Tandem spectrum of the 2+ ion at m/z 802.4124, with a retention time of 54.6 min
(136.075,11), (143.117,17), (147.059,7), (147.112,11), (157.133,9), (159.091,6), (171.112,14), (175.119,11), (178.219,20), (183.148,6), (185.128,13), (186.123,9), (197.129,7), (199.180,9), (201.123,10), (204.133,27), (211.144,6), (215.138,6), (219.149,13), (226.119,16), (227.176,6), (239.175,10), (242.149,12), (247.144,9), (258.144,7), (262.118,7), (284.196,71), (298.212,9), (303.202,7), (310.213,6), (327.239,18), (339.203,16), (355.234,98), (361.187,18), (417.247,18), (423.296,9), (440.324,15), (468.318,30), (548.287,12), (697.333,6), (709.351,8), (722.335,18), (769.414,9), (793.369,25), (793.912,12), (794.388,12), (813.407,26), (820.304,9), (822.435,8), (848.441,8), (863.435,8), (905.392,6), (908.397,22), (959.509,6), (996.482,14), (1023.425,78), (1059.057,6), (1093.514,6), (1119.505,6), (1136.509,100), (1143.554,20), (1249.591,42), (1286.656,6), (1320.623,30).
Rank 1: GIIAILDDAC[+71.0371]MNVGK
Confidence: 0.90
Chemical formula: C68H118N18O22S2
Theoretical neutral mass: 1602.8109 Da
Precursor mass error: -0.4 ppm
Backbone bonds with an ion: 13 of 14
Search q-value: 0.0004
Taxon: Homo sapiens
Observed mass: 1602.810 Da
Order not shown by the fragments: G1-I2
Matched peaks: 147.112 = y1, 204.133 = y2, 303.202 = y3, 417.247 = y4, 548.287 = y5, 722.335 = y6, 793.369 = y7, 908.397 = y8, 1023.425 = y9, 1136.509 = y10, 1249.591 = y11, 1320.623 = y12, 171.112 = b2, 284.196 = b3, 355.234 = b4, 468.318 = b5, 186.123 = y2-H2O, 143.117 = a2, 327.239 = a4, 440.324 = a5, 157.133 = int(IA-CO), 185.128 = int(IA), 199.180 = int(II-CO), 227.176 = int(II), 298.212 = int(IIA)

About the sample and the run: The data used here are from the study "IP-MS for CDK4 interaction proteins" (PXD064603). The sample was taken from Homo sapiens. Flag immunoprecipitation-mass spectrometry was used to find proteins that interact with CDK4, seeking deubiquitinases that control CDK4 stability. HEK-293T cells were transfected with Flag-tagged CDK4 or an empty Flag vector and the anti-Flag pull-downs were compared. Recorded for this sample: strain: HEK-293T; material: cells; genotype: Flag empty vector; treatment: anti-Flag immunoprecipitation; time: 48 h after transfection; extract: Flag M2-agarose pull-down, SDS-PAGE. The peptides result from digestion with trypsin. Acquisition details: instrument Orbitrap Fusion Lumos, fragmentation HCD.